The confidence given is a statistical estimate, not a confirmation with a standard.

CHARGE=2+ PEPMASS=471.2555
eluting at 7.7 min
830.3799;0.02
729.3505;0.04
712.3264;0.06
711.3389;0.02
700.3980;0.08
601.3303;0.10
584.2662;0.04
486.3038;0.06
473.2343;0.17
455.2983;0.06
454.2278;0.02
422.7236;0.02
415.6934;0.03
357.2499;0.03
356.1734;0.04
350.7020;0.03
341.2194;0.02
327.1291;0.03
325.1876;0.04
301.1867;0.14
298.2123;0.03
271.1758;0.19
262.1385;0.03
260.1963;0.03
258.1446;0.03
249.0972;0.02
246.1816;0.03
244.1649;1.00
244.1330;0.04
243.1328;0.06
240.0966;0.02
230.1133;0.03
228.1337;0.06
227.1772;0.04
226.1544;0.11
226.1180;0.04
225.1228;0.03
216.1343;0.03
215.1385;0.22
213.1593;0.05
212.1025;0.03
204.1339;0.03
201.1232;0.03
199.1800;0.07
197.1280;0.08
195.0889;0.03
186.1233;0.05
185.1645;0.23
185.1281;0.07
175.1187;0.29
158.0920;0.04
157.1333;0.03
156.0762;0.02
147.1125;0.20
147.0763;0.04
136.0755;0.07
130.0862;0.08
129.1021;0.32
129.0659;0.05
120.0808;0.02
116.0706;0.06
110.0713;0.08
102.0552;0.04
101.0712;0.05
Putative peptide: VIQQPNDK
Chance of being right: 0.98
Other contenders: none
PTMs: none | Theoretical neutral mass: 940.4978 Da | Bond coverage: 5 of 7 | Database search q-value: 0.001 | Order not fixed by the main ion series: V1-I2, P5-N6
Assigned peaks: 147.1125 is y1, 262.1385 is y2, 473.2343 is y4, 729.3505 is y6, 213.1593 is b2, 341.2194 is b3, 129.1021 is y1-H2O, 130.0862 is y1-NH3, 584.2662 is y5-NH3, 711.3389 is y6-H2O, 712.3264 is y6-NH3, 356.1734 is y6-H2O^2+, 185.1645 is a2, 101.0712 is Q immonium

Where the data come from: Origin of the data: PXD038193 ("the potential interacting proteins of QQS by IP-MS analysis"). Sampled organism(s): Arabidopsis thaliana. Conditions of this sample: material: anthers; time: flower stage 12-15; genotype: wild type; extract: anti-FLAG immunoprecipitation. The sample was digested using trypsin. Spectra were acquired by HCD fragmentation; the instrument was LTQ.